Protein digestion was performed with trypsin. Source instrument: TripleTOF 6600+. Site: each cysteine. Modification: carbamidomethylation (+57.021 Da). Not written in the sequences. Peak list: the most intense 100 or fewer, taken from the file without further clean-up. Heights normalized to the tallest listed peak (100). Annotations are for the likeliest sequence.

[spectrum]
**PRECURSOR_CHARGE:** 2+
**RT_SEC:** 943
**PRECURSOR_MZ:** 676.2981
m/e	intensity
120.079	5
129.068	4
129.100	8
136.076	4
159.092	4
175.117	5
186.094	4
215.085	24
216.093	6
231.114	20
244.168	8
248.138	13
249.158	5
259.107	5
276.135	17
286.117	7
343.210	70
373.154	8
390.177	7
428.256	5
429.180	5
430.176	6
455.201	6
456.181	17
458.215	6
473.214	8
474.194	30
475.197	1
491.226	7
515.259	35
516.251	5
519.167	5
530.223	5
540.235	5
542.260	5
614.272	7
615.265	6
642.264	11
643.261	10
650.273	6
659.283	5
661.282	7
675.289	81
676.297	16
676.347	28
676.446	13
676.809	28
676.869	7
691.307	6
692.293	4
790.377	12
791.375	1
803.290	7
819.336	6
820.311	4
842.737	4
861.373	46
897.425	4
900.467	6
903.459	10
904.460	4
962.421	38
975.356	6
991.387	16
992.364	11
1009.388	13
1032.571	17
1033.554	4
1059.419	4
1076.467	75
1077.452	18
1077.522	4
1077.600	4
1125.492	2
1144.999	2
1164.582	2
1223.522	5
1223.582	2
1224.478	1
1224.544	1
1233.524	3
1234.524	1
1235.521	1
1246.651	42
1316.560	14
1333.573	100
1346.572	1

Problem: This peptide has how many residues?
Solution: Peptide length = 11 residues.

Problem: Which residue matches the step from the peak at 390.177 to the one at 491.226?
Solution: It works out to 101.049, which fits threonine (T) (residue mass 101.048).

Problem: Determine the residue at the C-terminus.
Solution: R, arginine.

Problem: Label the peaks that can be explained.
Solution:
| m/z | ion |
|---|---|
| 120.08 | imm(F) |
| 159.09 | imm(W) |
| 175.12 | y1 |
| 248.14 | a2 |
| 259.11 | b2-NH3 |
| 276.14 | b2 |
| 343.21 | y3 |
| 373.15 | b3-NH3 |
| 390.18 | b3 |
| 473.21 | b4-H2O |
| 474.19 | b4-NH3 |
| 475.20 | b4-NH3 M+1 |
| 491.23 | b4 |
| 515.26 | y5 |
| 519.17 | int(WCGD) |
| 530.22 | y9-NH3^2 |
| 659.28 | b5-H2O |
| 676.30 | parent^2 |
| 819.34 | b6-H2O |
| 820.31 | b6-NH3 |
| 861.37 | y7 |
| 962.42 | y8 |
| 991.39 | b8-H2O |
| 992.36 | b8-NH3 |
| 1009.39 | b8 |
| 1059.42 | y9-NH3 |
| 1076.47 | y9 |
| 1223.52 | y10 |

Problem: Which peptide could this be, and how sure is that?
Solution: QFNTWCGDPAR
Confidence in the match: 99%
Also possible: -